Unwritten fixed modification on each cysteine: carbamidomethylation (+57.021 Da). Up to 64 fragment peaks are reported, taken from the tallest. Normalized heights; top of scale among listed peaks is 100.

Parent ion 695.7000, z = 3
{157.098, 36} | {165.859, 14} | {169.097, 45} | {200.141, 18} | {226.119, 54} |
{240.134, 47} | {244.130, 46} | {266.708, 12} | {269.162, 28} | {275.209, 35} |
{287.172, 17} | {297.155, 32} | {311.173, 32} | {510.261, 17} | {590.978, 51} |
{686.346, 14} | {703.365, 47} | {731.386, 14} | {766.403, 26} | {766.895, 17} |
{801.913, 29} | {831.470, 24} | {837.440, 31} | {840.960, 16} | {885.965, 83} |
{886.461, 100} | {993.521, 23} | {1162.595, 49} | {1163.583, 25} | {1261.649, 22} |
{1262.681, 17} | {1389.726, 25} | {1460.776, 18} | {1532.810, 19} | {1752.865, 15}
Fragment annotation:
- 886.461: y17^2+ M+1
- 885.965: y17^2+
- 226.119: b3-H2O
- 1162.595: y10
- 703.365: y6
- 240.134: int. APA
- 244.130: b3
- 169.097: int. AP
- 157.098: b2
- 275.209: y2
- 297.155: b4-H2O
- 311.173: int. APAA
- 837.440: y16^2+
- 801.913: y15^2+
- 766.403: y14^2+
- 1389.726: y12
- 993.521: y20^2+
- 1460.776: y13
- 731.386: b16-H2O^2+
- 686.346: y6-NH3
Peptide matches:
1) VGSAPAAAAQVTTEKPSEDKK, 0.99
Precursor mass error: +1.5 ppm
Matched intensity: 72%
Cleavages seen: 12 of 20
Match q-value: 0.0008
Neutral mass: 2084.078 Da

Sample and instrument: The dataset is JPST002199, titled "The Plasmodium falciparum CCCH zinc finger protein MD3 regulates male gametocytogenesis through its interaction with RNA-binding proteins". Conditions of this sample: organism: Plasmodium falciparum. Enzyme: trypsin. The technique used to fragment the peptides was HCD.